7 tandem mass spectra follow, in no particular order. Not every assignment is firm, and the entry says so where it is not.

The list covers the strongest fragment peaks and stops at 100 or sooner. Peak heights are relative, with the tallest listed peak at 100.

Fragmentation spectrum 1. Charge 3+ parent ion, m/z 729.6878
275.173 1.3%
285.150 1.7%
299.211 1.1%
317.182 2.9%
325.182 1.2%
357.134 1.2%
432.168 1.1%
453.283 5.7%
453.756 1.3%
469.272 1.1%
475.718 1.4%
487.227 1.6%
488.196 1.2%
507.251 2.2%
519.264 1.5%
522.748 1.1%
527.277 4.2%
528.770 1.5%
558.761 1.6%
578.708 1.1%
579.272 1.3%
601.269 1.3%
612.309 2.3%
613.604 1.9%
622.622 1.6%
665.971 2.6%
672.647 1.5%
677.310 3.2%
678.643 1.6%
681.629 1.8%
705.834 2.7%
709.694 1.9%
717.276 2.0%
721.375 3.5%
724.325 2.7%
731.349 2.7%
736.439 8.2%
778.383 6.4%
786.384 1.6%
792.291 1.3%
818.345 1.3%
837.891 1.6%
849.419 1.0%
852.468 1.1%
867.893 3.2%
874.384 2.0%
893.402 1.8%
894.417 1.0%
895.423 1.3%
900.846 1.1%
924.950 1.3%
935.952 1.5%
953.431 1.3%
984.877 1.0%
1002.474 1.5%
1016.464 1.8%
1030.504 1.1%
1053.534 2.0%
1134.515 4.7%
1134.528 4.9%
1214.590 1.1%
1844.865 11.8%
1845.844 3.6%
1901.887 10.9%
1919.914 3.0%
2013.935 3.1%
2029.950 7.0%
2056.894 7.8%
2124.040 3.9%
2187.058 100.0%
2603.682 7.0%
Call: GPLGKP[+15.9949]GLP[+15.9949]GM[+15.9949]P[+15.9949]GADGPP[+15.9949]GHP[+15.9949]GK
Match confidence: 0.70
Alternatives: something else, 0.30
Ions assigned: internal LGK 299.211, y3 317.182, b4 325.182, b5 453.283, b10++ 453.756, b11++ 527.277, y12-H2O++ 558.761, internal P[+15.9949]GLP[+15.9949]GM[+15.9949] 601.269, b13++ 612.309, y7 721.375, b8 736.439, y8 778.383, y18++ 867.893, y9 893.402, b20++ 935.952, b11 1053.534, y12 1134.515, y19-H2O 1844.865, y19-NH3 1845.844, y20-H2O 1901.887, y20 1919.914, p 2187.058

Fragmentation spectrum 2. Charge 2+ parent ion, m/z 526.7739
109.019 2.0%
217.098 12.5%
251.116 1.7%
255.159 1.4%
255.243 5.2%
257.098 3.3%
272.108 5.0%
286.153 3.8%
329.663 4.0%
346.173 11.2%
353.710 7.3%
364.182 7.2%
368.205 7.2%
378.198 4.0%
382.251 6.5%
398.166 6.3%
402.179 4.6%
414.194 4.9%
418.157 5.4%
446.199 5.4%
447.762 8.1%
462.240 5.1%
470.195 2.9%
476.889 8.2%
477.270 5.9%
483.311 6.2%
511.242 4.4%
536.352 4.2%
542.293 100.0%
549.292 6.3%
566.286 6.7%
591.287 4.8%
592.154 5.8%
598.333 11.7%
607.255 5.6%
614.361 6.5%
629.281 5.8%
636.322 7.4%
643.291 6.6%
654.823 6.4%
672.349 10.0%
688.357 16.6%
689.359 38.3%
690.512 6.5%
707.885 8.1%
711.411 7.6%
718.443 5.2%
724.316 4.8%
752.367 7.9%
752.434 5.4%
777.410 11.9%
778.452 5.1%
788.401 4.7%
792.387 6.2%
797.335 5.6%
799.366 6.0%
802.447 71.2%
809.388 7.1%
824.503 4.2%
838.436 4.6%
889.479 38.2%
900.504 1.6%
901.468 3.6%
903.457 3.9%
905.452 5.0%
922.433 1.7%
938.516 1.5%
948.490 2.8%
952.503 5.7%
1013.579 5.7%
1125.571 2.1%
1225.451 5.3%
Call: YSLFPNSPK
Match confidence: 0.95
Alternatives: none
Molecular formula: C50H73N11O14 | Intensity explained: 43% | Backbone bonds with an ion: 5 of 8 | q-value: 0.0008 | Termini: one end was not made by the enzyme
Ions assigned: b3-H2O 346.173, b3 364.182, y5 542.293, y6 689.359, y7 802.447, b7 809.388, y8 889.479

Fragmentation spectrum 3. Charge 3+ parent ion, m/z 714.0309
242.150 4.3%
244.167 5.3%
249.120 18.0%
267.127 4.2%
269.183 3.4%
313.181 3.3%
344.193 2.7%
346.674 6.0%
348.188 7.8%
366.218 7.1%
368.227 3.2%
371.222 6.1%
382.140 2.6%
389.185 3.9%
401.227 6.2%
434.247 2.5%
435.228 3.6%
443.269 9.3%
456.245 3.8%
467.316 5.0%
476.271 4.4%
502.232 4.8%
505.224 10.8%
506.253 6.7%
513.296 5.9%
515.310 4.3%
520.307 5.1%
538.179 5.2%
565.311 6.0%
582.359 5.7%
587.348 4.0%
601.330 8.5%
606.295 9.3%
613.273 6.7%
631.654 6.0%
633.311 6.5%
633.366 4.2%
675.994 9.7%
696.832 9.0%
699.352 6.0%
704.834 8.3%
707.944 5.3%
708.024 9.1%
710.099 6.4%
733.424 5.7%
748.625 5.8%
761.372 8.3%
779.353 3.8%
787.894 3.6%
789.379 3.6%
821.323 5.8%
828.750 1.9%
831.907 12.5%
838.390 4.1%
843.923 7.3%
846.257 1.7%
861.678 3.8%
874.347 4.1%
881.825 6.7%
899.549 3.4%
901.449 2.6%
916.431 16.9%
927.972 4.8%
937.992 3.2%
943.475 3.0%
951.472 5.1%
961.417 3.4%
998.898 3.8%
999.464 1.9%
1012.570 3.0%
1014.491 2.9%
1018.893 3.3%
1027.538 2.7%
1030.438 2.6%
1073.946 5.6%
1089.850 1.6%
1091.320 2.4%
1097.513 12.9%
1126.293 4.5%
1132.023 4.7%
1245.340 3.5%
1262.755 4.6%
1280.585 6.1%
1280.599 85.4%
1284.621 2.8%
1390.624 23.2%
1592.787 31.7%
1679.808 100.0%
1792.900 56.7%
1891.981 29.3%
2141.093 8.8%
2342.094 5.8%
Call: TFVLSALQPSPT[-18.0106]HSSSNTQR
Match confidence: 0.60
Alternatives: TFVLSALQPS[-18.0106]PTHSSSNTQR, 0.25
Ions assigned (top candidate): internal LQ 242.150, b2 249.120, y6++ 346.674, b3 348.188, b4-H2O 443.269, b6-H2O 601.330, y13++ 704.834, p-H2O+++ 708.024, y14++ 761.372, y7 779.353, y15-H2O++ 787.894, y16-NH3++ 831.907, y8 916.431, y9 999.464, b10-NH3 1027.538, y12 1280.599, y13-H2O 1390.624, y15 1592.787, y16 1679.808, y17 1792.900, y18 1891.981

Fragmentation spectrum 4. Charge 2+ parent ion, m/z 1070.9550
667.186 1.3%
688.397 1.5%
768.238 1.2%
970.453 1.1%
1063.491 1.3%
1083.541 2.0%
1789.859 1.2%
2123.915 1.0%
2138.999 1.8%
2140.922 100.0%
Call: C[+119.0041]EWETPEGC[+57.0215]EQVLTGKR
Match confidence: 0.40
Alternatives: something else, 0.60
Ions assigned: b4 667.186, b5 768.238, y15 1789.859, p 2140.922

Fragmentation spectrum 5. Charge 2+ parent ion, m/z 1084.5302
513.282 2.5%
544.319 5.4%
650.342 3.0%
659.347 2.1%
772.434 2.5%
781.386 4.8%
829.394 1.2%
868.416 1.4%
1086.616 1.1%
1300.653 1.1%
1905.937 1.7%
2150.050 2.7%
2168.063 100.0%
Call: VYIHHMSPTGGTDIN[+0.9840]GALQR
Match confidence: 0.90
Alternatives: none
Molecular formula: C93H146N28O30S | Intensity explained: 96% | Backbone bonds with an ion: 8 of 19 | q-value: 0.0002
Ions assigned: b4 513.282, y5 544.319, b5 650.342, y6 659.347, y7 772.434, b6 781.386, b7 868.416, y13 1300.653, y18 1905.937, p 2168.063

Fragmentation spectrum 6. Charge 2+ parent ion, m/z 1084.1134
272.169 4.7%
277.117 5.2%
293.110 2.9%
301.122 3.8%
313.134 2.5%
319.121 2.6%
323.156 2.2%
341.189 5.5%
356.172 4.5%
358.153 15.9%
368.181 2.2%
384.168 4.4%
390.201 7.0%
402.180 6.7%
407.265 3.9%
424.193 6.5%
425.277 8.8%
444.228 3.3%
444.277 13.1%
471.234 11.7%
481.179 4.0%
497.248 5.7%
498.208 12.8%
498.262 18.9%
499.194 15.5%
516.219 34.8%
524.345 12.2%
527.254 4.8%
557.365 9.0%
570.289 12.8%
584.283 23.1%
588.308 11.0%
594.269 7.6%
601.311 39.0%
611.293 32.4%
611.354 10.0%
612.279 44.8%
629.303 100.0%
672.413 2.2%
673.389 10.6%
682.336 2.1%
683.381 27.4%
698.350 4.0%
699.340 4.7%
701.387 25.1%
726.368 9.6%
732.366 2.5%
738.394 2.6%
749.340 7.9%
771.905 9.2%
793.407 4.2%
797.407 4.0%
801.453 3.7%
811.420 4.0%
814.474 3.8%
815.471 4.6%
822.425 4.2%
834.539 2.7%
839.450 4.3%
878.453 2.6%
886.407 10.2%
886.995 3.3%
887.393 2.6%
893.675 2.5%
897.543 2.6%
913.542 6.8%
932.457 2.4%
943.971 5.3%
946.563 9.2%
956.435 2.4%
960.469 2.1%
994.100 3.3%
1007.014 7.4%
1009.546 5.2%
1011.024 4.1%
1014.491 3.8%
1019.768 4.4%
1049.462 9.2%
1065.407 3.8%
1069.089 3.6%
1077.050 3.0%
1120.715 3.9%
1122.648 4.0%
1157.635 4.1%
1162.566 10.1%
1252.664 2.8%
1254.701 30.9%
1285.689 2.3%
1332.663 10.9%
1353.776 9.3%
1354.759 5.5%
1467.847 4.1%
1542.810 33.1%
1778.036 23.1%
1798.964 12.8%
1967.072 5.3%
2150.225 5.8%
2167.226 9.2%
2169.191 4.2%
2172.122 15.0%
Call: FELPTIIVPEQTIEIPSIK
Match confidence: 0.99
Alternatives: none
Molecular formula: C102H167N21O30 | Intensity explained: 22% | Backbone bonds with an ion: 9 of 18 | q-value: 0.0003 | Termini: one end was not made by the enzyme
Ions assigned: b2 277.117, b3 390.201, y4 444.277, y5 557.365, b5-H2O 570.289, b5 588.308, a6 673.389, b6-H2O 683.381, b6 701.387, b7 814.474, b8 913.542, y10 1157.635, y11 1254.701, y12 1353.776, y16 1778.036, p 2167.226

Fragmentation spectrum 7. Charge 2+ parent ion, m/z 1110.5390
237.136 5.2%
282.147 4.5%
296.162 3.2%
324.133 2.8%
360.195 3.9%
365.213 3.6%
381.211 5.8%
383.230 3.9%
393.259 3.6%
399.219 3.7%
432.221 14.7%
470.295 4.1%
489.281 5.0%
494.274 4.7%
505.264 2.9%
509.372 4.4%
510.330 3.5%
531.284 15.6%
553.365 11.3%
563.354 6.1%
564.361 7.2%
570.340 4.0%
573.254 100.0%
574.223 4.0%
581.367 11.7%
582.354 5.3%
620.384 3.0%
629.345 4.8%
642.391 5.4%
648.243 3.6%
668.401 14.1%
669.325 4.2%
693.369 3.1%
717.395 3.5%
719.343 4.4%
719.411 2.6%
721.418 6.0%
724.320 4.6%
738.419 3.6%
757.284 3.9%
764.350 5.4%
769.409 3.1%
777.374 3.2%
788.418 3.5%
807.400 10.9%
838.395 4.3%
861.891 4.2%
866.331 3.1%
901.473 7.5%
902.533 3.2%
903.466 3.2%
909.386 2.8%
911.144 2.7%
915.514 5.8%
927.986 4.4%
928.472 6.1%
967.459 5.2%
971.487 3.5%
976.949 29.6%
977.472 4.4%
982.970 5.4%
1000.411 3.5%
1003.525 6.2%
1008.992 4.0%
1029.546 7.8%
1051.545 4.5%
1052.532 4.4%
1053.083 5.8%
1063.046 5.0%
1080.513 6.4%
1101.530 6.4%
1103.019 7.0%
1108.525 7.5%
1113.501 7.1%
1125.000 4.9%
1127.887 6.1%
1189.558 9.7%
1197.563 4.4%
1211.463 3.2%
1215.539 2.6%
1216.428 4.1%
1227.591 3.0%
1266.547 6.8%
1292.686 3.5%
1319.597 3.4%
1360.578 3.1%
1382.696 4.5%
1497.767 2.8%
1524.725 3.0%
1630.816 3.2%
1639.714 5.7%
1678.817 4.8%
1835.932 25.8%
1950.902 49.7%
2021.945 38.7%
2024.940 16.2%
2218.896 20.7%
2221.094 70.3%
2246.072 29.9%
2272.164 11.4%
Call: VVAPTISS[+79.9663]PVC[+57.0215]QEQLVEAGR
Match confidence: 0.50
Alternatives: something else, 0.50
Ions assigned: internal APTI 383.230, y4 432.221, y5 531.284, b6-H2O 563.354, b6 581.367, b7 668.401, y8 901.473, y9 1029.546, p-H2O++ 1101.530, y10 1189.558, b12 1319.597, y14 1639.714, y17 1950.902, y18 2021.945

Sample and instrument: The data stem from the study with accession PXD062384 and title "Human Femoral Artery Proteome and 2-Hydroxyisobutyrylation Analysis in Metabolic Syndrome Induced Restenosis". The sample was obtained from Homo sapiens. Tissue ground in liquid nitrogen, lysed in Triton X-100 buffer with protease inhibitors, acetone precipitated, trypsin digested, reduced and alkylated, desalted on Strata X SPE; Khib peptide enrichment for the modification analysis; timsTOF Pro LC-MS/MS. Proteins were cut into peptides with trypsin. The spectra were recorded on timsTOF Pro. The software merged each recognised isotope cluster into one peak at charge 1.